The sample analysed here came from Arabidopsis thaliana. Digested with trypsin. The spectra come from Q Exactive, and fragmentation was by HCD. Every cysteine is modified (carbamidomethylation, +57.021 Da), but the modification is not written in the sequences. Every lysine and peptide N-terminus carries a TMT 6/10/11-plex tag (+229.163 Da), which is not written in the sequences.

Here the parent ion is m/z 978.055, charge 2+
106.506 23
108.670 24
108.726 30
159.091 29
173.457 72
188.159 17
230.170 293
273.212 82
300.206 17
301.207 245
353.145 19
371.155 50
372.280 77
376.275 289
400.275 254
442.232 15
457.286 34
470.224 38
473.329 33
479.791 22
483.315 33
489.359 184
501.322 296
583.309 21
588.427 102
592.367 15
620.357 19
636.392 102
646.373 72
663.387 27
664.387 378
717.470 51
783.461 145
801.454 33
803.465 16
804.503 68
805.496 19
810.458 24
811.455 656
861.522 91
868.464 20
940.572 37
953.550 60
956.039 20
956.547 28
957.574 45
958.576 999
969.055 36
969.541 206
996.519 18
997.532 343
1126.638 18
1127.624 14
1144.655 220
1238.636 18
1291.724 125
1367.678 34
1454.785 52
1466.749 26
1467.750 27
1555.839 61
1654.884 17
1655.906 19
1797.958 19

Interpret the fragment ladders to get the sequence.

For the precursor at m/z 978.055 in charge state 2+, the neutral mass is 1954.095 Da.

y ions in order from the C-terminus, measured from water plus a proton (19.018):
y1 376.275: +357.257 = K(+229.16)
y2 489.359: +113.084 = L/I
y3 588.427: +99.068 = V
y4 717.470: +129.043 = E
y5 804.503: +87.033 = S
y6 861.522: +57.019 = G
y7 958.576: +97.054 = P
y8 1144.655: +186.079 = W
y9 1291.724: +147.069 = F
y10 1454.785: +163.061 = Y
y11 1555.839: +101.054 = T
Whole peptide (MH+) minus the last y ion: 399.26 = tentatively A + V, or G + L/I, after taking off the terminal +229.16, order unknown

Reading from the N-terminal end, the b series starts at a proton (1.007):
b1 301.207: +300.200 = A with the terminal +229.16
b2 400.275: +99.068 = V
b3 501.322: +101.047 = T
b4 664.387: +163.065 = Y
b5 811.455: +147.068 = F
b6 997.532: +186.077 = W
b(n) 1238.636: +241.104 = a stretch of undetermined residues
b(n) 1367.678: +129.042 = E
b(n) 1466.749: +99.071 = V
Remaining mass between the last b ion and MH+ - H2O: 470.34 = tentatively K(+229.16) + L/I, order unknown

The matched sequence, AVTYFWPGSEVLK, has a theoretical mass of 1954.097 Da. The ladders do not distinguish L from I.

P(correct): 99%
Assigned peaks: 376.28 y1; 489.36 y2; 588.43 y3; 717.47 y4; 804.50 y5; 861.52 y6; 958.58 y7; 479.79 y7^2+; 1144.66 y8; 1291.72 y9; 1454.79 y10; 1555.84 y11; 301.21 b1; 400.28 b2; 501.32 b3; 664.39 b4; 811.46 b5; 997.53 b6; 1238.64 b9; 1367.68 b10; 1466.75 b11; 940.57 y7-H2O; 1126.64 y8-H2O; 1127.62 y8-NH3; 483.32 b3-H2O; 273.21 a1; 372.28 a2; 473.33 a3; 636.39 a4; 783.46 a5; 969.06 precursor-H2O^2+; 969.54 precursor-NH3^2+; 371.16 int. PGSE; 470.22 int. PGSEV; 583.31 int. PGSEVL; 159.09 imm(W); 230.17 tag ion; 1467.75 b11 iso1